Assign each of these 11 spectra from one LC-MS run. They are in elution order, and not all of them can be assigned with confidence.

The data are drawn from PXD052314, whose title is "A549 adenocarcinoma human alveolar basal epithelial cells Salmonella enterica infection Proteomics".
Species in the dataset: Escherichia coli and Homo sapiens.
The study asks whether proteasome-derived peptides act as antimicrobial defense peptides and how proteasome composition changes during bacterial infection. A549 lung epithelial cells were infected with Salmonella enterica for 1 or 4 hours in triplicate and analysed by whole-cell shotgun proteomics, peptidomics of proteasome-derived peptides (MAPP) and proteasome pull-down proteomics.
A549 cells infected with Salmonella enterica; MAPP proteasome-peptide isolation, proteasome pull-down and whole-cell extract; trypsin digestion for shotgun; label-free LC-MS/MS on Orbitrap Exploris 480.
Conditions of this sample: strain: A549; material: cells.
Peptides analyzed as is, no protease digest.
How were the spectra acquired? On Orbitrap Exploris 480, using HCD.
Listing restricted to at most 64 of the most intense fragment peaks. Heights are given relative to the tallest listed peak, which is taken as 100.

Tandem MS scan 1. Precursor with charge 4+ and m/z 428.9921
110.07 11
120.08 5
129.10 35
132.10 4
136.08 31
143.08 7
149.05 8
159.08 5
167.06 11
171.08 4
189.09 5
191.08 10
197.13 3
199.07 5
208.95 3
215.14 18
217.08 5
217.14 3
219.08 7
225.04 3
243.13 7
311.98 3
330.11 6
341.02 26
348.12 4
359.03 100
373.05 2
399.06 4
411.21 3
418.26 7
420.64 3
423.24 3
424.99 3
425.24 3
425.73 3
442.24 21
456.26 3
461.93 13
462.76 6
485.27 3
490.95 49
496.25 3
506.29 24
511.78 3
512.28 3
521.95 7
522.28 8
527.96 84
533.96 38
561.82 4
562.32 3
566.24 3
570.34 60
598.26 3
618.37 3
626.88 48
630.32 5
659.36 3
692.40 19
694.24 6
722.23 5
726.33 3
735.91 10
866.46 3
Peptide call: LESMIKKPRPTRAEG (98%)
Ion assignments: 189.09 -> internal ES-CO, 191.08 -> internal SM-CO, 199.07 -> internal ES-H2O, 215.14 -> a2, 217.08 -> internal ES, 219.08 -> internal SM, 243.13 -> b2, 330.11 -> internal ESM-H2O, 348.12 -> internal ESM, 418.26 -> y11+++, 442.24 -> y8++, 461.93 -> y12+++, 490.95 -> y13+++, 506.29 -> y9++, 533.96 -> y14+++, 561.82 -> y10-NH3++, 570.34 -> y10++, 618.37 -> y11-NH3++, 626.88 -> y11++, 630.32 -> y6, 692.40 -> y12++, 735.91 -> y13++, 866.46 -> y8-NH3

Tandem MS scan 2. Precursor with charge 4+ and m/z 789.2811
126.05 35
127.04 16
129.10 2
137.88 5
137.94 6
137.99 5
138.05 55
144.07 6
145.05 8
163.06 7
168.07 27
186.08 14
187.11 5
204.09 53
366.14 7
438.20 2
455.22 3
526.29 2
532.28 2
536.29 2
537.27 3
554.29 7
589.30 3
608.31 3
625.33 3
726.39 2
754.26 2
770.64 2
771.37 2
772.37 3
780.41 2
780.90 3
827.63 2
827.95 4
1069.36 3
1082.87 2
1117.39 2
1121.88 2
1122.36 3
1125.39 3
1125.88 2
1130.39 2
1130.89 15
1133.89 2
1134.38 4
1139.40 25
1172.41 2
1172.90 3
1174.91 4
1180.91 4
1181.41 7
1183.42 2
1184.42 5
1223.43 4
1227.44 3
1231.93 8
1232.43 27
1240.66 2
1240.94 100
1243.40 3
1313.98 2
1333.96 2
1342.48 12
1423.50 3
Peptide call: none found

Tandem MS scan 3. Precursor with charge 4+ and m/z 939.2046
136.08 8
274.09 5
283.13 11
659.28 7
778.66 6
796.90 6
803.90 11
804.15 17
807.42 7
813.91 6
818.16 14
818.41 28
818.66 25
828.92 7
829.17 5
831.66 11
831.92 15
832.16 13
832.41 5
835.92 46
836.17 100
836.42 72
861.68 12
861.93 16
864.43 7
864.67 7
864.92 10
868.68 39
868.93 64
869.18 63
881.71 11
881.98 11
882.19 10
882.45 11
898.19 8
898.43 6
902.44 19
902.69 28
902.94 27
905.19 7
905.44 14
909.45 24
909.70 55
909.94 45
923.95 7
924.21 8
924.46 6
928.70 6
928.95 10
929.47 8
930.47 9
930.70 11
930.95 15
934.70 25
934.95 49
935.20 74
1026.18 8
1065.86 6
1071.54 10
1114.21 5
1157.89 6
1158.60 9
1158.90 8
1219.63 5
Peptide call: none found

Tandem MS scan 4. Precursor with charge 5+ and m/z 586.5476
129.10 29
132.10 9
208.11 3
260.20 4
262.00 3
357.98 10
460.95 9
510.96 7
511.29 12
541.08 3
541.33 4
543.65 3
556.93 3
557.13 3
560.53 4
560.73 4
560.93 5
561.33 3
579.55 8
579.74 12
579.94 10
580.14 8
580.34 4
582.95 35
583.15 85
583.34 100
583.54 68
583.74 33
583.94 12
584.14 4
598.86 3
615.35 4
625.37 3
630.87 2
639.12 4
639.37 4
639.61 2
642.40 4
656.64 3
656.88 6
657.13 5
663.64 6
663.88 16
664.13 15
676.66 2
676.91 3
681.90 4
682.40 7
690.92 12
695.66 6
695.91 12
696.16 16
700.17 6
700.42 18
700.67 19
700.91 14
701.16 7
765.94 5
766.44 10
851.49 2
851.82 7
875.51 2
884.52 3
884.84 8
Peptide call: no reliable match

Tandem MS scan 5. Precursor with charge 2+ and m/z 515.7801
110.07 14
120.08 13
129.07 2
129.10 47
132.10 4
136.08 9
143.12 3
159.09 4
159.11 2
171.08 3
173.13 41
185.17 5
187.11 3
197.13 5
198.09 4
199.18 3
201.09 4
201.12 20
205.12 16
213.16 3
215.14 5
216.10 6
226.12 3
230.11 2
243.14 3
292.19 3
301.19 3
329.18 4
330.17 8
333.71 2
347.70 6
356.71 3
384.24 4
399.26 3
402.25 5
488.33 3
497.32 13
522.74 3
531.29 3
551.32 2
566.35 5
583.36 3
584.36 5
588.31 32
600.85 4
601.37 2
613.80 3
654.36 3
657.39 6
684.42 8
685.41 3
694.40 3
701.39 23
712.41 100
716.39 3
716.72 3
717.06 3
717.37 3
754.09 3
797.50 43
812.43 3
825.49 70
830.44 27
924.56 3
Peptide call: SLEIGENRL (95%)
Ion assignments: 132.10 -> y1, 173.13 -> a2, 201.12 -> b2, 330.17 -> b3, 384.24 -> y3-H2O, 402.25 -> y3, 531.29 -> y4, 588.31 -> y5, 701.39 -> y6, 812.43 -> y7-H2O, 830.44 -> y7

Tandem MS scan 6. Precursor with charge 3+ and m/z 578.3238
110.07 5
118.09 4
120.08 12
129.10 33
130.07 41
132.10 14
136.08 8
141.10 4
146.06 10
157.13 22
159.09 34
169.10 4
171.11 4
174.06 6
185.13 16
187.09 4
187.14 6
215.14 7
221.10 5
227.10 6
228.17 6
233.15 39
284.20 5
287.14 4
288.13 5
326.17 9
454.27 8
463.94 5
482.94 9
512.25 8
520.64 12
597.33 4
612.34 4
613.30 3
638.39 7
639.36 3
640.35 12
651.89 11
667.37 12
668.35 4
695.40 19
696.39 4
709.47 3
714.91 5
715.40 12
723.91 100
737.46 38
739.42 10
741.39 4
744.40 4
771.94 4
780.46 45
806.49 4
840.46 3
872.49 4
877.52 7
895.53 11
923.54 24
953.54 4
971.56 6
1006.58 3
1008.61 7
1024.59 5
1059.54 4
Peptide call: [Acetyl]-MLGSGFKAERLRVNL (90%)
Ion assignments: 120.08 -> imm F, 132.10 -> y1, 146.06 -> a1, 174.06 -> b1, 287.14 -> b2, 463.94 -> y12+++, 482.94 -> y13+++, 520.64 -> y14+++, 651.89 -> y11++, 695.40 -> y12++, 714.91 -> y13-H2O++, 715.40 -> y13-NH3++, 723.91 -> y13++, 771.94 -> y14-NH3++, 780.46 -> y14++
Probable second peptide in the scan: ALVKPEVWTL, 2+, precursor 578.34. Ions: 185.13 -> b2, 233.15 -> y2, 284.20 -> b3, 638.39 -> b6, 737.46 -> b7, 872.49 -> y7, 923.54 -> b8, 971.56 -> y8, 1024.59 -> b9

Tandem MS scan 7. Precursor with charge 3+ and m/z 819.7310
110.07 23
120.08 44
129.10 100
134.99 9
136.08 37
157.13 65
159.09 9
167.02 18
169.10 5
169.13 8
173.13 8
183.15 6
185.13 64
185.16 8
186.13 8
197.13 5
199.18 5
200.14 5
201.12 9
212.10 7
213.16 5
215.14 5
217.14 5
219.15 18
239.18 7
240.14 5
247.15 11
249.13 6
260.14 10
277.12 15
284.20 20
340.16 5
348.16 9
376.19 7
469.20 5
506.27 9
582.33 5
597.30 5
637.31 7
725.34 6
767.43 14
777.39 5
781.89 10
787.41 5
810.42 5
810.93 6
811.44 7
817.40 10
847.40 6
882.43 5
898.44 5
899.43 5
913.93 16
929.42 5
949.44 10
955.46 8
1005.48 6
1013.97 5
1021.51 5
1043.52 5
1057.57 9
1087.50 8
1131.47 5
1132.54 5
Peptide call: ALVFEAPNQEKVSDYEMKLMD (90%)
Ion assignments: 120.08 -> imm F, 136.08 -> imm Y, 157.13 -> a2, 185.13 -> b2, 284.20 -> b3, 340.16 -> internal PNQ, 348.16 -> internal FEA, 376.19 -> internal VFE, 506.27 -> y4, 597.30 -> internal PNQEK, 637.31 -> y5, 725.34 -> y18+++, 913.93 -> y15++, 929.42 -> y7, 949.44 -> y16++, 1013.97 -> y17++, 1087.50 -> y18++, 1131.47 -> y9

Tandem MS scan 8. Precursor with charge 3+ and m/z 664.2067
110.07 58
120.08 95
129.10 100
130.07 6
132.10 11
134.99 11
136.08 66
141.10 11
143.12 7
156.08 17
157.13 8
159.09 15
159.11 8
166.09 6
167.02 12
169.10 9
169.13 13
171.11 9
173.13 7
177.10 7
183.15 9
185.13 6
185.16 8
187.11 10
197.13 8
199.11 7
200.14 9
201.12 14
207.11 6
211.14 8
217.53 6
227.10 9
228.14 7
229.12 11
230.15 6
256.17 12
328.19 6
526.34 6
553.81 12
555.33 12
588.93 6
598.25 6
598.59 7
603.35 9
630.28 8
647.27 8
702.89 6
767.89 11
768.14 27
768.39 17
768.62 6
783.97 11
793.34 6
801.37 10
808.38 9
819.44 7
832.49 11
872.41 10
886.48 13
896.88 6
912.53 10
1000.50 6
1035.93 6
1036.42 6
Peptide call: unassigned

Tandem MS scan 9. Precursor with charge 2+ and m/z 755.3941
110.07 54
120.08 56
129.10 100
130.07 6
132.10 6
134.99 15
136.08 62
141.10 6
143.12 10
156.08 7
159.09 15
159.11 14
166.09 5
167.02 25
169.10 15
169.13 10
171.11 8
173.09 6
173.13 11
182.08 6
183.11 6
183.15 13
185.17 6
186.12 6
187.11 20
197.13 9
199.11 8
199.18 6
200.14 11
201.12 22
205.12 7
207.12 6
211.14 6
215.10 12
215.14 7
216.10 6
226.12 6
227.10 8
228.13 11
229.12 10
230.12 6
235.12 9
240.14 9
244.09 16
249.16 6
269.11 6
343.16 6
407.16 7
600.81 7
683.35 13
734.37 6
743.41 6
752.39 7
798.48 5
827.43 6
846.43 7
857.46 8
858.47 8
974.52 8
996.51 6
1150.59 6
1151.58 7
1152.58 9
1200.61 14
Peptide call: unidentified

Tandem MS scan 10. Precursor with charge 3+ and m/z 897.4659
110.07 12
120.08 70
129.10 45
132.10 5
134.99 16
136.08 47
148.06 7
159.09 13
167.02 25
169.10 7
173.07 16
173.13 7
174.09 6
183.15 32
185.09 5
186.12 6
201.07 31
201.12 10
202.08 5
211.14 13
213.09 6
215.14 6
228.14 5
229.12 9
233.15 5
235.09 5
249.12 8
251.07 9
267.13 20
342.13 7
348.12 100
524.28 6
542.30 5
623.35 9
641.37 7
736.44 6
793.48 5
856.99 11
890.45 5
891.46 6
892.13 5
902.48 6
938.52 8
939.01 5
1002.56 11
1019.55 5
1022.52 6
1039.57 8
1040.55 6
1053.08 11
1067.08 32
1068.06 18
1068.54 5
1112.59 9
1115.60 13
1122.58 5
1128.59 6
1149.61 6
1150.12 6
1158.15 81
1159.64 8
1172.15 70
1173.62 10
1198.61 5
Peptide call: TNELRLIAQRYLLQYQEPIPCE (90%)
Ion assignments: 136.08 -> imm Y, 148.06 -> y1, 251.07 -> y2, 348.12 -> y3, 856.99 -> b14++, 890.45 -> y14++, 891.46 -> parent-H2O+++, 938.52 -> b15++, 1002.56 -> b16++, 1067.08 -> b17++, 1115.60 -> b18++, 1172.15 -> b19++, 1173.62 -> y19++

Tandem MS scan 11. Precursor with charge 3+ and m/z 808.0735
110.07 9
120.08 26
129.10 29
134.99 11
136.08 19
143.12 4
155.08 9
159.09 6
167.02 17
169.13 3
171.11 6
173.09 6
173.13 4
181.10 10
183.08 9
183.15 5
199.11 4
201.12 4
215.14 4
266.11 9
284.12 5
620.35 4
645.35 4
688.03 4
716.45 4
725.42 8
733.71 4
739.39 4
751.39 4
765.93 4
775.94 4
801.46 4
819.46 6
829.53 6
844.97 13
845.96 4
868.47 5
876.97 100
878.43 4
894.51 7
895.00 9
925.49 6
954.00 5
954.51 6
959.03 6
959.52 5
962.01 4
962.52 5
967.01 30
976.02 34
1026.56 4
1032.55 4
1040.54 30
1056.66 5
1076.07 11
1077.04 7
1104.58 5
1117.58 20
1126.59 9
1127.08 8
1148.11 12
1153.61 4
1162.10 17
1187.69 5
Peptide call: AGDDM[Oxidation]EVSATELMNILNKVVTR (90%)
Ion assignments: 716.45 -> y6, 765.93 -> y13++, 801.46 -> y14++, 829.53 -> y7, 844.97 -> y15++, 894.51 -> y16++, 959.03 -> y17++, 1032.55 -> y18++, 1056.66 -> y9, 1187.69 -> y10